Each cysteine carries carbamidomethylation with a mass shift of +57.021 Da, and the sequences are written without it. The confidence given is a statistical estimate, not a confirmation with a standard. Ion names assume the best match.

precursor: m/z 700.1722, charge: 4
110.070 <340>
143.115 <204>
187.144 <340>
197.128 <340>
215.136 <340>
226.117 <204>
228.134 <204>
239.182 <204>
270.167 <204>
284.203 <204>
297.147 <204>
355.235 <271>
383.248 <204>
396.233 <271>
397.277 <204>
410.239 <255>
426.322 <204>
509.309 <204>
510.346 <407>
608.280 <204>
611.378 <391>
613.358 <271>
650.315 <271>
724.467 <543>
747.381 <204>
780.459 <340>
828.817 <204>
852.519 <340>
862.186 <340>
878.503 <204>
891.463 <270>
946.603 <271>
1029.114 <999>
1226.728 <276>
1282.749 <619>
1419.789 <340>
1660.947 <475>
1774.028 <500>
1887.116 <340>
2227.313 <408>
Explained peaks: immonium H 110.070, y3(2+) 187.144, b2-H2O 197.128, b2 215.136, GLG internal 228.134, LGLI internal 397.277, y4 510.346, y5 611.378, y10(2+) 613.358, y6 724.467, b9-H2O 780.459, y23(3+) 828.817, y7 852.519, y15-H2O(2+) 878.503, y18(2+) 1029.114, y11 1282.749, y12 1419.789, y14 1660.947, y15 1774.028, y16 1887.116, y20 2227.313
Sequence: LTVGSLGLGLIIIQHGPYLQITHLIK
Confidence in the match: 0.99
Modifications: none
Elemental formula: C132H221N33O33
Theoretical neutral mass: 2796.6630 Da
Precursor error: -1.2 ppm
Bonds covered: 15 of 25
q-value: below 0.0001
Neutral mass: 2796.660 Da
Residues the ladder does not order: L1-T2, G4-L6, G7-L8, G9-L10, I13-Q14, P17-L19, L24-K26

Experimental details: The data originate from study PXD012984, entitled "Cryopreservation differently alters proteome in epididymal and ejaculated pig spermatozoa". The sample under study is from Sus scrofa domesticus. The sample: material: spermatozoa. Digestion enzyme: trypsin. Note that the instrument was TripleTOF 5600.